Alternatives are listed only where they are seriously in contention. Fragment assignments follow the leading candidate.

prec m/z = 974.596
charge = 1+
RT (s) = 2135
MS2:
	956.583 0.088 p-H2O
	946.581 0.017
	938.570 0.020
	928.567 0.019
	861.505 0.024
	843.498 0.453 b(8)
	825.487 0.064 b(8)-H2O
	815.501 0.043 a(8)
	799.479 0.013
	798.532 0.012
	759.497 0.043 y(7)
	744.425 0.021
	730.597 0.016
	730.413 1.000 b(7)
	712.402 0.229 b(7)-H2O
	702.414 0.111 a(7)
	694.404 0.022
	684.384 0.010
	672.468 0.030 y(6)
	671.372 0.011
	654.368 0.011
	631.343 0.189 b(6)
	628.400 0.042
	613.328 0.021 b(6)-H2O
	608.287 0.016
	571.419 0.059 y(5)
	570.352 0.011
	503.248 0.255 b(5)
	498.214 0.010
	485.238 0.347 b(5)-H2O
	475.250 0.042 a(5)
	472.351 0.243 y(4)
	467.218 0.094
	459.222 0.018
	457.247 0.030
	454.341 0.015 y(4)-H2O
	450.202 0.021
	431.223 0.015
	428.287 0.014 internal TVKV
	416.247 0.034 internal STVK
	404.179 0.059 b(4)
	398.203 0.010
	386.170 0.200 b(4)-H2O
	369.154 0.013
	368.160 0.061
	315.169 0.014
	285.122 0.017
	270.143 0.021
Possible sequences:
  SQSTVKVLI (0.99)
Modifications: none; Chemical formula: C43H79N11O14; Calculated mass: 973.5808 Da; Bonds covered: 7 of 8; Source protein: Interleukin enhancer-binding factor 2 (ILF2, Q12905); Position in protein: 216-224; Precursor neutral mass: 973.589 Da

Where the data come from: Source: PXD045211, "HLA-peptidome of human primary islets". The analysed material came from Homo sapiens. The sample: material: pancreatic islets; clinical group: non-diabetic donor; treatment: none (untreated); extract: HLA class I-bound peptides (W6/32 immunoprecipitation). No protease was used to prepare these peptides. Source instrument: timsTOF SCP.